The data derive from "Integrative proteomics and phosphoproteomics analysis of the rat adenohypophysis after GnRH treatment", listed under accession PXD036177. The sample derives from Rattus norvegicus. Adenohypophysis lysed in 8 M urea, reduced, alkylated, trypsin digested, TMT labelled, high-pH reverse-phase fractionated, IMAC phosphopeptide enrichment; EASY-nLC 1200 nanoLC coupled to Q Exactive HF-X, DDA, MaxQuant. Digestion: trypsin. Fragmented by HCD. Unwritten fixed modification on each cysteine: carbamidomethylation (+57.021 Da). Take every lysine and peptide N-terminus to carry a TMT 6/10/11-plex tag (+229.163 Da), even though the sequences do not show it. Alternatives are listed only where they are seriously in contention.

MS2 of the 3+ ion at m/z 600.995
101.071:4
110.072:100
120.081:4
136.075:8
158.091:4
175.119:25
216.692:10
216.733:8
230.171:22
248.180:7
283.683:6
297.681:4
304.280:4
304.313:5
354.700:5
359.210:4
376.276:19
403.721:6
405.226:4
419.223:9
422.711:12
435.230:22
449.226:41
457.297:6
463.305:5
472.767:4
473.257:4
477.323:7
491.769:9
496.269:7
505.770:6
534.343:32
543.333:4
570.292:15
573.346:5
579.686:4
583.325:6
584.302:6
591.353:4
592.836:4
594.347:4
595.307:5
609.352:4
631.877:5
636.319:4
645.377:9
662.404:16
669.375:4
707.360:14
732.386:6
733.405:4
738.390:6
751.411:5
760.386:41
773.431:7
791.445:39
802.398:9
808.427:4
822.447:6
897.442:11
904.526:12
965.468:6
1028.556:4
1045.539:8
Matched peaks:
ion	m/z
y1	376.276
y2	477.323
y3	534.343
y4	662.404
y5	791.445
y6	904.526
b1	359.210
b3	543.333
b5	760.386
b6	897.442
b6 2+	449.226
b7 2+	505.770
b8 2+	570.292
y4-NH3	645.377
y5-H2O	773.431
a5	732.386
imm(Q)	101.071
imm(H)	110.072
intact tag	230.171
Proposed sequence: EALGCHIEQGTK [99%]
Elemental formula: C71[13C]8H131N19[15N]2O24S | Monoisotopic mass: 1799.9606 Da | Share of listed intensity explained: 57% | Backbone bonds with an ion: 9 of 11 | Source protein: Speckle targeted PIP5K1A-regulated poly(A) polymerase (Tut1, Q3MHT4) | Organism: Rattus norvegicus